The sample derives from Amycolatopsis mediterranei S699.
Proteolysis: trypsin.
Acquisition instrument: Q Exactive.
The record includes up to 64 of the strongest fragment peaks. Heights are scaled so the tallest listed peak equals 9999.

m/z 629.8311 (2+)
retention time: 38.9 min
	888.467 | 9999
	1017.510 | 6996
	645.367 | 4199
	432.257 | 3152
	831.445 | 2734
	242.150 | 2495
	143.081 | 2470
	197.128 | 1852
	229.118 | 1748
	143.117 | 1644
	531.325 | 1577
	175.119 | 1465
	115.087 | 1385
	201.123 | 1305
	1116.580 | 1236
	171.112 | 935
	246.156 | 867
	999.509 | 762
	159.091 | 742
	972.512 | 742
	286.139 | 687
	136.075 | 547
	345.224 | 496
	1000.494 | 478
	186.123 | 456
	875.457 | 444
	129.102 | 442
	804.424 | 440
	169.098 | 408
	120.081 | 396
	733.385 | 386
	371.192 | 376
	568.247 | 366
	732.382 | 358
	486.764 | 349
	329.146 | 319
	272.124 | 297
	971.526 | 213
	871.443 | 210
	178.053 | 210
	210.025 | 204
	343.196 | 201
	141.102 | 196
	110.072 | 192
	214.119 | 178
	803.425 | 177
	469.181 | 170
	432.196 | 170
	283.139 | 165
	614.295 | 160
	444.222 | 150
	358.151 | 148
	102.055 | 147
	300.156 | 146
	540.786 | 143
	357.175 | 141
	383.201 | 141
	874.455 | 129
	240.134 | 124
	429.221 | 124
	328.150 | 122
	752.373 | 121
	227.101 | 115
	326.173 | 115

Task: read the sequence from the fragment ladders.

Charge 2+ and m/z 629.8311 put the neutral mass of the precursor at 1257.648 Da.

Take water plus a proton (19.018) as the start and read the y series from the C-terminus:
y1 175.119: +156.101 = R
y2 246.156: +71.037 = A
y3 345.224: +99.068 = V
y4 432.257: +87.033 = S
y5 531.325: +99.068 = V
y6 645.367: +114.042 = N
y7 831.445: +186.078 = W
y8 888.467: +57.022 = G
y9 1017.510: +129.043 = E
y10 1116.580: +99.070 = V
MH+ minus the last y ion: 142.07 = maybe A + A

Reading the b ions from the N-terminus, with a proton (1.007) as the start:
b2 143.081: +142.074 = maybe A + A
b3 242.150: +99.069 = V
b4 371.192: +129.042 = E
b6 614.295: +243.103 = a gap that could be D + K, or D + Q, or E + N, or G + W

So far the sequence reads [gap 142.074]VEGWNVSVAR, with masses in place of the unread parts.

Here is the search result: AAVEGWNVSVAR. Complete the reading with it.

- AA: calculated 142.074, observed 142.074
The whole peptide comes to 1257.647 Da, against 1257.648 measured.

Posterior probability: 99%
Assigned peaks:
| m/z | ion |
|---|---|
| 175.119 | y1 |
| 246.156 | y2 |
| 345.224 | y3 |
| 432.257 | y4 |
| 531.325 | y5 |
| 645.367 | y6 |
| 831.445 | y7 |
| 888.467 | y8 |
| 1017.510 | y9 |
| 1116.580 | y10 |
| 143.081 | b2 |
| 242.150 | b3 |
| 371.192 | b4 |
| 614.295 | b6 |
| 871.443 | y8-NH3 |
| 999.509 | y9-H2O |
| 115.087 | a2 |
| 343.196 | a4 |
| 143.117 | internal-AV-CO |
| 171.112 | internal-AV |
| 186.123 | internal-NV-CO |
| 201.123 | internal-VE-CO |
| 214.119 | internal-NV |
| 229.118 | internal-VE |
| 286.139 | internal-VEG |
| 300.156 | internal-AVE |
| 357.175 | internal-AVEG |
| 358.151 | internal-GWN |
| 102.055 | E immonium |
| 159.091 | W immonium |